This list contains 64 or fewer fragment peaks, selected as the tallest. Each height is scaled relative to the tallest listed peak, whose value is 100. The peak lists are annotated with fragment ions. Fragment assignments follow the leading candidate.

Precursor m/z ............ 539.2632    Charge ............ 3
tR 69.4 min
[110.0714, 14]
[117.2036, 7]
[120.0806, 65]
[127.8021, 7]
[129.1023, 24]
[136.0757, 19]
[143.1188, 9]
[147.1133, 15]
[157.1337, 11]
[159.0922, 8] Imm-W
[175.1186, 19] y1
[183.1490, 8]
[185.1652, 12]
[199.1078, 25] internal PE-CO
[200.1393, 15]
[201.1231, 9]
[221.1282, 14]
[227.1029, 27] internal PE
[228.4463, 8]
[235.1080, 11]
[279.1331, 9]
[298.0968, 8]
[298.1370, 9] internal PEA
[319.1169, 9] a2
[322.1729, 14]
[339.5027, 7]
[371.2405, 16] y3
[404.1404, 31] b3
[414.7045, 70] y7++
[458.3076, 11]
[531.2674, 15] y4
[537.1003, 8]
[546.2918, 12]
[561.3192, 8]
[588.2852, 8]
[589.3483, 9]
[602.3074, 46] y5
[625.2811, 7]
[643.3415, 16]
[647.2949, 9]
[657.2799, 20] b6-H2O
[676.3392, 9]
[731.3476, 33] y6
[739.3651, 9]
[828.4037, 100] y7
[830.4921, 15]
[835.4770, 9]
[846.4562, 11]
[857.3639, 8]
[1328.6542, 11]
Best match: C[+57.0215]WGIGTIPEAC[+57.0215]PVR [confident]
Precursor error: +1.9 ppm
Backbone bonds with an ion: 7 of 13
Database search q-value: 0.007
Order taken from the database: C1-G3, I4-I7, P12-V13

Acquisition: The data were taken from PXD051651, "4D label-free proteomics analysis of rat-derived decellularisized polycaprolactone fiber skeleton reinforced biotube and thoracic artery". The sample is from Rattus norvegicus. The sample: material: decellularized polycaprolactone fiber reinforced biotube. Digestion was done with trypsin. These are HCD spectra acquired on Orbitrap Fusion.